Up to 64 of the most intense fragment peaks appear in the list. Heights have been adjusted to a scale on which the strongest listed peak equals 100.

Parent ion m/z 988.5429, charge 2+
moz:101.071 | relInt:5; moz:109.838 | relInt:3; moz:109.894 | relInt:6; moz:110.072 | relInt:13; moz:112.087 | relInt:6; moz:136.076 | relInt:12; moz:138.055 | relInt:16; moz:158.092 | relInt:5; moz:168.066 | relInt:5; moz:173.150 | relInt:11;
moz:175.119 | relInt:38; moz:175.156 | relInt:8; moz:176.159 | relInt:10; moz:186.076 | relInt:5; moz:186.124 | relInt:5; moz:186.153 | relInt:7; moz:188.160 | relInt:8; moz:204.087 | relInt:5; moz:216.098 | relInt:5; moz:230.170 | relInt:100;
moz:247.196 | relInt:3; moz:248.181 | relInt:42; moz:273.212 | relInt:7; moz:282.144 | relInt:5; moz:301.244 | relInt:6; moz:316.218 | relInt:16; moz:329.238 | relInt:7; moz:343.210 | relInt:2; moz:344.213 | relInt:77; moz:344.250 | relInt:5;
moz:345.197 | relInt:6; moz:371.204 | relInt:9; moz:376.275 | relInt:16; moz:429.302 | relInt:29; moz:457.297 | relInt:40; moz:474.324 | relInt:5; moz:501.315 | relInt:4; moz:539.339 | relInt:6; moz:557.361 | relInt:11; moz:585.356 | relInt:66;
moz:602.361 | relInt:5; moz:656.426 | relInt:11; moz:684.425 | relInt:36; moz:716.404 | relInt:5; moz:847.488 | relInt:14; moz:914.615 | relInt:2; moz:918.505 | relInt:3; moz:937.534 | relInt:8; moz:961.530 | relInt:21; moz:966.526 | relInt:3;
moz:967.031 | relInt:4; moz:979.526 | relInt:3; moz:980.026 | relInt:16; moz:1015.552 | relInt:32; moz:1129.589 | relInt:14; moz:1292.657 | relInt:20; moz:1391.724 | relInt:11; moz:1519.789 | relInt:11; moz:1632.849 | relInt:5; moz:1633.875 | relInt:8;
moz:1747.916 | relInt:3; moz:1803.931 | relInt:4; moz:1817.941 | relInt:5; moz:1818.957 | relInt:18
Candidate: [TMT6plex]-NIQVYNPTTNTLNVR
Probability correct: 0.99
Elemental formula: C83[13C]4H143N24[15N]O27
Precursor error: +1.1 ppm
Bonds covered: 11 of 14
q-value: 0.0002
Measured neutral mass: 1975.071 Da
Residues whose order the peaks leave open: L12-V14
Annotated peaks:
moz:101.071 | relInt:5 | annotation:Imm-Q; moz:109.838 | relInt:3 | annotation:?; moz:109.894 | relInt:6 | annotation:?; moz:110.072 | relInt:13 | annotation:?; moz:112.087 | relInt:6 | annotation:Imm-R-17; moz:136.076 | relInt:12 | annotation:Imm-Y; moz:138.055 | relInt:16 | annotation:?; moz:158.092 | relInt:5 | annotation:y1-17; moz:168.066 | relInt:5 | annotation:?; moz:173.150 | relInt:11 | annotation:?;
moz:175.119 | relInt:38 | annotation:y1; moz:175.156 | relInt:8 | annotation:?; moz:176.159 | relInt:10 | annotation:?; moz:186.076 | relInt:5 | annotation:?; moz:186.124 | relInt:5 | annotation:?; moz:186.153 | relInt:7 | annotation:?; moz:188.160 | relInt:8 | annotation:?; moz:204.087 | relInt:5 | annotation:?; moz:216.098 | relInt:5 | annotation:TN internal; moz:230.170 | relInt:100 | annotation:cleaved tag;
moz:247.196 | relInt:3 | annotation:?; moz:248.181 | relInt:42 | annotation:?; moz:273.212 | relInt:7 | annotation:?; moz:282.144 | relInt:5 | annotation:?; moz:301.244 | relInt:6 | annotation:?; moz:316.218 | relInt:16 | annotation:a1; moz:329.238 | relInt:7 | annotation:?; moz:343.210 | relInt:2 | annotation:?; moz:344.213 | relInt:77 | annotation:b1; moz:344.250 | relInt:5 | annotation:?;
moz:345.197 | relInt:6 | annotation:?; moz:371.204 | relInt:9 | annotation:y3-17; moz:376.275 | relInt:16 | annotation:?; moz:429.302 | relInt:29 | annotation:a2; moz:457.297 | relInt:40 | annotation:b2; moz:474.324 | relInt:5 | annotation:?; moz:501.315 | relInt:4 | annotation:y4; moz:539.339 | relInt:6 | annotation:?; moz:557.361 | relInt:11 | annotation:a3; moz:585.356 | relInt:66 | annotation:b3;
moz:602.361 | relInt:5 | annotation:y5; moz:656.426 | relInt:11 | annotation:a4; moz:684.425 | relInt:36 | annotation:b4; moz:716.404 | relInt:5 | annotation:y6; moz:847.488 | relInt:14 | annotation:b5; moz:914.615 | relInt:2 | annotation:?; moz:918.505 | relInt:3 | annotation:y8; moz:937.534 | relInt:8 | annotation:?; moz:961.530 | relInt:21 | annotation:b6; moz:966.526 | relInt:3 | annotation:?;
moz:967.031 | relInt:4 | annotation:?; moz:979.526 | relInt:3 | annotation:?; moz:980.026 | relInt:16 | annotation:parent-17^2; moz:1015.552 | relInt:32 | annotation:y9; moz:1129.589 | relInt:14 | annotation:y10; moz:1292.657 | relInt:20 | annotation:y11; moz:1391.724 | relInt:11 | annotation:y12; moz:1519.789 | relInt:11 | annotation:y13; moz:1632.849 | relInt:5 | annotation:?; moz:1633.875 | relInt:8 | annotation:?;
moz:1747.916 | relInt:3 | annotation:?; moz:1803.931 | relInt:4 | annotation:?; moz:1817.941 | relInt:5 | annotation:?; moz:1818.957 | relInt:18 | annotation:?

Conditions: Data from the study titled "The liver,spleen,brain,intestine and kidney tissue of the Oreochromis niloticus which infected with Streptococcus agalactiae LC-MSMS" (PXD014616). Sample: Oreochromis niloticus niloticus. The sample: fraction: 10. Proteins were cut into peptides with trypsin. The instrument was Q Exactive, and the fragmentation method was HCD.